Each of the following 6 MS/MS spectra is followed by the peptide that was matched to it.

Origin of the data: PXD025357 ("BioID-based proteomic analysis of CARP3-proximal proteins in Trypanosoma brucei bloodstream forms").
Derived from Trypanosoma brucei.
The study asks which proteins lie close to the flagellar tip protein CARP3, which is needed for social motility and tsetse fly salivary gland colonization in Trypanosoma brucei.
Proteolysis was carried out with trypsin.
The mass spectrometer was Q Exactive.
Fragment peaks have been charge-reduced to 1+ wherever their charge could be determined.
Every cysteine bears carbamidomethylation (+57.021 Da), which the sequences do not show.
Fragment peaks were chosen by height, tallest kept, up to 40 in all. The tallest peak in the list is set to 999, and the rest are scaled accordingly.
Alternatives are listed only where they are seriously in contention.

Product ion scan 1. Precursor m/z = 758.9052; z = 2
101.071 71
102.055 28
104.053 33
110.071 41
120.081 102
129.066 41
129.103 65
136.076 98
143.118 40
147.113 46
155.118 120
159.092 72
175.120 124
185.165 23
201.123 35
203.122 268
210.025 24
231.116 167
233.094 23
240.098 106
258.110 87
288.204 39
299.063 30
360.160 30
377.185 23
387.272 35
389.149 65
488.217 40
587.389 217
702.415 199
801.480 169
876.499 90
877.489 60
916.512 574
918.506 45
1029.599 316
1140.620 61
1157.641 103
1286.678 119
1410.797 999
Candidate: VMEQIDVDSLVLR, firm, 99%
Intensity explained: 57%; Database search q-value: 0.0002; Precursor neutral mass: 1515.796 Da
What each peak is: 175.120 [y1+]; 288.204 [y2+]; 387.272 [y3+]; 587.389 [y5+]; 702.415 [y6+]; 801.480 [y7+]; 916.512 [y8+]; 1029.599 [y9+]; 1157.641 [y10+]; 231.116 [b2+]; 360.160 [b3+]; 488.217 [b4+]; 1140.620 [y10-NH3+]; 203.122 [a2+]; 201.123 [int. SL]; 240.098 [int. EQ-H2O]; 258.110 [int. EQ]; 389.149 [int. MEQ]; 101.071 [imm Q]; 102.055 [imm E]; 104.053 [imm M]

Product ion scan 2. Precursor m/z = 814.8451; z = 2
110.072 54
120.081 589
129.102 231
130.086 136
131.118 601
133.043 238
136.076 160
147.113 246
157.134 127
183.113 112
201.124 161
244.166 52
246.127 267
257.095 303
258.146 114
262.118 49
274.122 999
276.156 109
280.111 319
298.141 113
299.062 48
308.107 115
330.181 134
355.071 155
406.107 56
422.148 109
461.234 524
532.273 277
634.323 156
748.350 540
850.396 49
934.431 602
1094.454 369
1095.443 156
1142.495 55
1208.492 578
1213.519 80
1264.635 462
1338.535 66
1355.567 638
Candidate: ICFNCWDTAGQEK, firm, 99%
Intensity explained: 70%; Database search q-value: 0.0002; Precursor neutral mass: 1627.676 Da
What each peak is: 147.113 [y1+]; 276.156 [y2+]; 461.234 [y4+]; 532.273 [y5+]; 748.350 [y7+]; 934.431 [y8+]; 1094.454 [y9+]; 1208.492 [y10+]; 1355.567 [y11+]; 274.122 [b2+]; 129.102 [y1-H2O+]; 130.086 [y1-NH3+]; 258.146 [y2-H2O+]; 1338.535 [y11-NH3+]; 246.127 [a2+]; 262.118 [int. FN]; 280.111 [int. CF-CO]; 308.107 [int. CF]; 422.148 [int. CFN]; 120.081 [imm F]; 133.043 [imm C(cam)]

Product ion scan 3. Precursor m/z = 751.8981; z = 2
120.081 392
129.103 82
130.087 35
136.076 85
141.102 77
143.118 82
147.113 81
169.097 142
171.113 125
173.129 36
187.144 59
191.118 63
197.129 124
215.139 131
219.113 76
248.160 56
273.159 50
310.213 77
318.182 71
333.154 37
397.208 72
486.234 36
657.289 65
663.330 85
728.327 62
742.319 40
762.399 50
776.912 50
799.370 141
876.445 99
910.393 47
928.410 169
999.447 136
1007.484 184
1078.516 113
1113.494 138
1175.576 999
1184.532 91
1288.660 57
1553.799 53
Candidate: LTIPAMNVNDSVTK, firm, 99%
Intensity explained: 54%; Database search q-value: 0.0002; Precursor neutral mass: 1501.782 Da
What each peak is: 147.113 [y1+]; 248.160 [y2+]; 663.330 [y6+]; 762.399 [y7+]; 876.445 [y8+]; 1007.484 [y9+]; 1078.516 [y10+]; 1175.576 [y11+]; 1288.660 [y12+]; 215.139 [b2+]; 129.103 [y1-H2O+]; 130.087 [y1-NH3+]; 197.129 [b2-H2O+]; 310.213 [b3-H2O+]; 187.144 [a2+]; 141.102 [int. PA-CO]; 169.097 [int. PA]

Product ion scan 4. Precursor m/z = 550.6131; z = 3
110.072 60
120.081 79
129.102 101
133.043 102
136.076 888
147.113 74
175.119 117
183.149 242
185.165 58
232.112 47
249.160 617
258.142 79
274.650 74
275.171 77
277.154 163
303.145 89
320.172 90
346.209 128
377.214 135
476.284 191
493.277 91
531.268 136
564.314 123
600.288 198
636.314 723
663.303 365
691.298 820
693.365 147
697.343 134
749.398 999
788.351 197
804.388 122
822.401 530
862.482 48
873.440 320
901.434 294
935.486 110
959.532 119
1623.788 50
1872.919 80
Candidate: YRPNCPIICVTTR, firm, 99%
Intensity explained: 62%; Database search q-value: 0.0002; Precursor neutral mass: 1648.817 Da
What each peak is: 175.119 [y1+]; 377.214 [y3+]; 476.284 [y4+]; 636.314 [y5+]; 749.398 [y6+]; 862.482 [y7+]; 959.532 [y8+]; 320.172 [b2+]; 531.268 [b4+]; 691.298 [b5+]; 788.351 [b6+]; 901.434 [b7+]; 303.145 [b2-NH3+]; 663.303 [a5+]; 873.440 [a7+]; 133.043 [imm C(cam)]; 136.076 [imm Y]

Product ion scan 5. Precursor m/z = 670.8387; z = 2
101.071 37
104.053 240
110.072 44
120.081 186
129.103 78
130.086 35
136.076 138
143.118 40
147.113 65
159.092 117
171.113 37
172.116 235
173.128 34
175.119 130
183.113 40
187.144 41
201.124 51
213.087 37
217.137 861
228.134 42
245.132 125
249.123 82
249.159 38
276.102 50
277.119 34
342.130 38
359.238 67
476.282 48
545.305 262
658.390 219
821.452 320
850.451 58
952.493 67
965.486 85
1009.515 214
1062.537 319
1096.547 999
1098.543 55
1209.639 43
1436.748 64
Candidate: MISGMYLGEIAR, firm, 99%
Intensity explained: 69%; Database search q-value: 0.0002; Precursor neutral mass: 1339.663 Da
What each peak is: 175.119 [y1+]; 359.238 [y3+]; 545.305 [y5+]; 658.390 [y6+]; 821.452 [y7+]; 952.493 [y8+]; 1009.515 [y9+]; 1096.547 [y10+]; 1209.639 [y11+]; 245.132 [b2+]; 217.137 [a2+]; 143.118 [int. LG-CO]; 171.113 [int. LG]; 173.128 [int. IS-CO]; 183.113 [int. IS-H2O]; 201.124 [int. IS]; 276.102 [int. SGM]; 104.053 [imm M]; 136.076 [imm Y]

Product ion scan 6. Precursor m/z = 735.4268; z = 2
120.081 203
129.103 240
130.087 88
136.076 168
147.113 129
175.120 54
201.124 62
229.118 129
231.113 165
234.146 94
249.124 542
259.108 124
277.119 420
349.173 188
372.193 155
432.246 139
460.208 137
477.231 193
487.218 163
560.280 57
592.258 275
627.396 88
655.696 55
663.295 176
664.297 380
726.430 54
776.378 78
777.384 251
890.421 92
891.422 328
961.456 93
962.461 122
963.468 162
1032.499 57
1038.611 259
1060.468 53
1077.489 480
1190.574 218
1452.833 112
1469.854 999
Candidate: RPIIFPLSNPTSK, good, 90%
Intensity explained: 29%; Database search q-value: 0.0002; Precursor neutral mass: 1468.839 Da
What each peak is: 147.113 [y1+]; 234.146 [y2+]; 432.246 [y4+]; 627.396 [b5+]; 1038.611 [b9+]; 129.103 [y1-H2O+]; 130.087 [y1-NH3+]; 726.430 [precursor-H2O++]; 1469.854 [precursor+]; 120.081 [imm F]